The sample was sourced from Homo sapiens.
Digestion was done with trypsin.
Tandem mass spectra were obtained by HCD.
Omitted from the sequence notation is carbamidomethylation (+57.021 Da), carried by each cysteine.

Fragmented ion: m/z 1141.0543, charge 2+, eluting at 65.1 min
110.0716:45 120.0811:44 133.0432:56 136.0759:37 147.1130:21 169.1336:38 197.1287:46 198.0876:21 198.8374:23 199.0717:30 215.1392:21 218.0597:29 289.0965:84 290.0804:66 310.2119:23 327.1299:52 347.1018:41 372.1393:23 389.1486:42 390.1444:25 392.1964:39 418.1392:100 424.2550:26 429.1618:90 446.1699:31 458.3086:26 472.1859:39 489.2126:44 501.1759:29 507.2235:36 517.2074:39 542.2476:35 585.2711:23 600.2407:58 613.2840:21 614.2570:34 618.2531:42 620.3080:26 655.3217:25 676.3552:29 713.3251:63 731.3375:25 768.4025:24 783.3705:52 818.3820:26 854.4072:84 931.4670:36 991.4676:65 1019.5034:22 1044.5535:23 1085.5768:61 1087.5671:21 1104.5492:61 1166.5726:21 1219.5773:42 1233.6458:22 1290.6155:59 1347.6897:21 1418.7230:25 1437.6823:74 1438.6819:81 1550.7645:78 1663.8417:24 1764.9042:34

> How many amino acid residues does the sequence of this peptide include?
Its length is 20 residues.

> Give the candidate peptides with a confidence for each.
AGCEVTILFADLHAYLDNMK
Confidence: 99%

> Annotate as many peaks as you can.
  147.1130 y1
  392.1964 y3
  507.2235 y4
  620.3080 y5
  783.3705 y6
  854.4072 y7
  991.4676 y8
  1104.5492 y9
  1219.5773 y10
  1437.6823 y12
  1550.7645 y13
  1663.8417 y14
  1764.9042 y15
  289.0965 b3
  418.1392 b4
  517.2074 b5
  618.2531 b6
  731.3375 b7
  489.2126 y4-18
  600.2407 b6-18
  713.3251 b7-18
  390.1444 a4
  197.1287 int. TI-18
  215.1392 int. TI
  218.0597 int. GC
  290.0804 int. CE
  347.1018 int. GCE
  389.1486 int. CEV
  446.1699 int. GCEV
  110.0716 imm. H
  120.0811 imm. F
  133.0432 imm. C(cam)
  136.0759 imm. Y
  1438.6819 y12 13C

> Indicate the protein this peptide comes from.
Tyrosine--tRNA ligase, cytoplasmic (YARS1, P54577), residues 65 to 84.

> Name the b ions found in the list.
b3, b4, b5, b6 and b7.

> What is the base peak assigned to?
The identity of the m/z 418.1392 peak is b4: the first 4 residues (AGCE), charge 1+.

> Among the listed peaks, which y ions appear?
y1, y3, y4, y5, y6, y7, y8, y9, y10, y12, y13, y14 and y15.